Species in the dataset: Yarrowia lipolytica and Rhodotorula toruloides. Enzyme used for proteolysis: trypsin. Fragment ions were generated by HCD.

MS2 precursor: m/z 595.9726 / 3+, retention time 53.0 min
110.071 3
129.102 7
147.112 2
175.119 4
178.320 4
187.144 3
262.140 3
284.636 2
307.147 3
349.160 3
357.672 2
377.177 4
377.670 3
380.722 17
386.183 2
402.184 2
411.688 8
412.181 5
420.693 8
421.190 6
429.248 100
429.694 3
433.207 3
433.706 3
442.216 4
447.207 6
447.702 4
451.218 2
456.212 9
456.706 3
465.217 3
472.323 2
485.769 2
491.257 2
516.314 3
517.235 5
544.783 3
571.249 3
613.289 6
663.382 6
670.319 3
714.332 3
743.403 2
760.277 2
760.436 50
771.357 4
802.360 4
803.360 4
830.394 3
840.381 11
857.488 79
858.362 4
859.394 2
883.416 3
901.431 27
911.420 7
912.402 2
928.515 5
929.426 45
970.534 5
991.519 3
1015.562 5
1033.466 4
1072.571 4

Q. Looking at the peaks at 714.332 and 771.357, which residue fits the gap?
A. Measured gap 57.025 versus residue mass 57.021: a match to glycine (G).

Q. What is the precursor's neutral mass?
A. The neutral mass is 1784.896 Da, from (m/z − 1.00728) × 3.

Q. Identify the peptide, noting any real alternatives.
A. MRNPNTGSAPPFEVLR
Confidence: 0.99

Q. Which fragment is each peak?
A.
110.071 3 n/a
129.102 7 n/a
147.112 2 n/a
175.119 4 y1
178.320 4 n/a
187.144 3 n/a
262.140 3 n/a
284.636 2 n/a
307.147 3 b5(2+)
349.160 3 b6-17(2+)
357.672 2 b6(2+)
377.177 4 b7-18(2+)
377.670 3 b7-17(2+)
380.722 17 y6(2+)
386.183 2 b7(2+)
402.184 2 n/a
411.688 8 n/a
412.181 5 n/a
420.693 8 b8-18(2+)
421.190 6 b8-17(2+)
429.248 100 y7(2+)
429.694 3 b8(2+)
433.207 3 n/a
433.706 3 n/a
442.216 4 n/a
447.207 6 n/a
447.702 4 n/a
451.218 2 n/a
456.212 9 b9-18(2+)
456.706 3 b9-17(2+)
465.217 3 b9(2+)
472.323 2 n/a
485.769 2 n/a
491.257 2 n/a
516.314 3 y4
517.235 5 n/a
544.783 3 n/a
571.249 3 n/a
613.289 6 b5
663.382 6 y5
670.319 3 n/a
714.332 3 b6
743.403 2 y6-17
760.277 2 n/a
760.436 50 y6
771.357 4 b7
802.360 4 n/a
803.360 4 n/a
830.394 3 n/a
840.381 11 b8-18
857.488 79 y7
858.362 4 n/a
859.394 2 n/a
883.416 3 n/a
901.431 27 a9
911.420 7 b9-18
912.402 2 b9-17
928.515 5 n/a
929.426 45 b9
970.534 5 n/a
991.519 3 n/a
1015.562 5 y9
1033.466 4 n/a
1072.571 4 y10

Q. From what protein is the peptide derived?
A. RNB domain-containing protein (FGENESH: predicted gene_3.87, A0A0K3CB78, Rhodotorula toruloides), residues 910 to 925.